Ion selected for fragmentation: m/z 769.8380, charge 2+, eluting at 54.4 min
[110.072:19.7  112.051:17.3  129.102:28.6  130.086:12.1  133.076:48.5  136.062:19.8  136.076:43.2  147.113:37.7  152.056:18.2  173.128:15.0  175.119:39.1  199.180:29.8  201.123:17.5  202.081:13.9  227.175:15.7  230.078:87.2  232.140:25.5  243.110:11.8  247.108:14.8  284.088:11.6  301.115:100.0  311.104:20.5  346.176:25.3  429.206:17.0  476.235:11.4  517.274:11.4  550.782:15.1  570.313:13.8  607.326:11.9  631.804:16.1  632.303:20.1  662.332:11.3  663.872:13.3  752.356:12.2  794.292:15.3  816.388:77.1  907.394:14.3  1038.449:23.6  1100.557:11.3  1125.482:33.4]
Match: NDAISGGSEMTVDDK, 90%
Modifications: none
Chemical formula: C60H99N17O28S
Calculated mass: 1537.6566 Da
Error: +3.1 ppm
Share of listed intensity explained: 36%
Protein: Protein transport protein Sec24C (sec-24.1, Q19371)
Protein positions: 943-957
Species: Caenorhabditis elegans
Neutral mass: 1537.661 Da
Order taken from the database: N1-D2, G6-T11, V12-D14
Fragment assignments:
m/z 129.102: y_1-H2O
m/z 130.086: y_1-NH3
m/z 147.113: y_1
m/z 202.081: a_2
m/z 230.078: b_2
m/z 284.088: b_3-NH3
m/z 301.115: b_3
m/z 476.235: y_4
m/z 1038.449: y_10
m/z 1125.482: y_11

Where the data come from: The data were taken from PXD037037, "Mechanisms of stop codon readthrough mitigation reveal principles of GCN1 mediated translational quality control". Species in the dataset: Caenorhabditis elegans and Homo sapiens. The protein sample was treated with trypsin for digestion. Instrument = Q Exactive HF; fragmentation = HCD.